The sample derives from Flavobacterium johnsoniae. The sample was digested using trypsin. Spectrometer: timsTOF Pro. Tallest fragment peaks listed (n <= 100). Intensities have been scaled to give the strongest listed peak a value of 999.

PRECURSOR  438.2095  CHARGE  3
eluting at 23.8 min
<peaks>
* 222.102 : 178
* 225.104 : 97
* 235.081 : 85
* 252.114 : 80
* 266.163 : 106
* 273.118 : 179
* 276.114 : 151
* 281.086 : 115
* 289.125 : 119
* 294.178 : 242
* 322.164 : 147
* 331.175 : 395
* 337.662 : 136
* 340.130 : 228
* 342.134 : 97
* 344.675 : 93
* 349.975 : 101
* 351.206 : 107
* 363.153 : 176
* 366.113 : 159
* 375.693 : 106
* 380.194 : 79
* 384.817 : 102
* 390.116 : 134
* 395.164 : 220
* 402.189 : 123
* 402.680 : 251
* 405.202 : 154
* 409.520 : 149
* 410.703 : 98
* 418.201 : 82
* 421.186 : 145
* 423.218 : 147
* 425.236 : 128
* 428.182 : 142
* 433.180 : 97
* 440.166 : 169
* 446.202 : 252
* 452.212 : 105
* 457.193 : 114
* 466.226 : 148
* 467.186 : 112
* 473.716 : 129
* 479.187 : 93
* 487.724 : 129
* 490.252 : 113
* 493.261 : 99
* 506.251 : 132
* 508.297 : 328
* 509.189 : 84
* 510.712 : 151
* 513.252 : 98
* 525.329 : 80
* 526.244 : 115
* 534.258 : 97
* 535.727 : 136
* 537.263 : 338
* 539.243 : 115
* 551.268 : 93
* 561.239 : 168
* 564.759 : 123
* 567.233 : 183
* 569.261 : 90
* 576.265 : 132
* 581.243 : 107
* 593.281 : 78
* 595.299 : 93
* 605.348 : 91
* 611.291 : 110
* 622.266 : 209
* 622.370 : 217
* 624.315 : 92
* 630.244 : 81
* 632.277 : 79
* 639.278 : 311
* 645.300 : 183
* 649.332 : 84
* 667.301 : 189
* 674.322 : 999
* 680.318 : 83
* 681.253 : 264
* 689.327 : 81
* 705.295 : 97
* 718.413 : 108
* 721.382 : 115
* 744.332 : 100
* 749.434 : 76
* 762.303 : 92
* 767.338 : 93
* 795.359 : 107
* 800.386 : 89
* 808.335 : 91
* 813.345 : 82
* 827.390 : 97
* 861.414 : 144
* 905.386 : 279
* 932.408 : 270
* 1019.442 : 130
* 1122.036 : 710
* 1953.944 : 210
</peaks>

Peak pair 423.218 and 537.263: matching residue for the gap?
gap=114.045; residue=asparagine (N); residue mass=114.043

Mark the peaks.
294.178  y2
423.218  y3
537.263  y4
674.322  y5
337.662  y5²⁺
340.130  b3
639.278  b5
1019.442  b8
405.202  y3-H2O
611.291  a5

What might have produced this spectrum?
1. SHDLWHNEFK - almost certain

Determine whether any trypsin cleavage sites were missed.
It has none.

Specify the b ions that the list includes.
b3, b5 and b8.

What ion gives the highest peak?
It is y5 at m/z 674.322: the last 5 residues (HNEFK), charge 1+.